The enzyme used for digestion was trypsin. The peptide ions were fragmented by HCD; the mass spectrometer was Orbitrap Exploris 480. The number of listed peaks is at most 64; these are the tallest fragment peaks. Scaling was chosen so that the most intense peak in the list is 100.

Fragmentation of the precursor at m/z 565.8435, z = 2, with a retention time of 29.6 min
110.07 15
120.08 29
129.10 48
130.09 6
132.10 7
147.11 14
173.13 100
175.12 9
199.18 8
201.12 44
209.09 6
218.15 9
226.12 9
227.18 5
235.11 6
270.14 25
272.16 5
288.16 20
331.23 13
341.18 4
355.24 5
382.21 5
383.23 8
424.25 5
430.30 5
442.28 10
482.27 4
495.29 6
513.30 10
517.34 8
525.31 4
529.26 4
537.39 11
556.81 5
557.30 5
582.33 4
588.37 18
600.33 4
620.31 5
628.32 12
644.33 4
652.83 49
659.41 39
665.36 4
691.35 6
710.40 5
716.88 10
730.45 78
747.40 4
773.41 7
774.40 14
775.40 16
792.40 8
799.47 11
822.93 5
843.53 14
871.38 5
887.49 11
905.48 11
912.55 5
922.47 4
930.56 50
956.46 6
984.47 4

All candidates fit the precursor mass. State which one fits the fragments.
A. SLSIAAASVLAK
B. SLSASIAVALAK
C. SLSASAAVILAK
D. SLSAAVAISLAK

Select A (SLSIAAASVLAK). Matching b and y ions: 12 for A, 7 for B, 7 for C and 8 for D.

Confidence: 0.99
Peak assignments: 129.10 [y1-H2O], 130.09 [y1-NH3], 147.11 [y1], 173.13 [a2], 201.12 [b2], 218.15 [y2], 270.14 [b3-H2O], 272.16 [SIA internal], 288.16 [b3], 331.23 [y3], 383.23 [b4-H2O], 430.30 [y4], 517.34 [y5], 588.37 [y6], 659.41 [y7], 730.45 [y8], 843.53 [y9], 912.55 [y10-H2O], 930.56 [y10]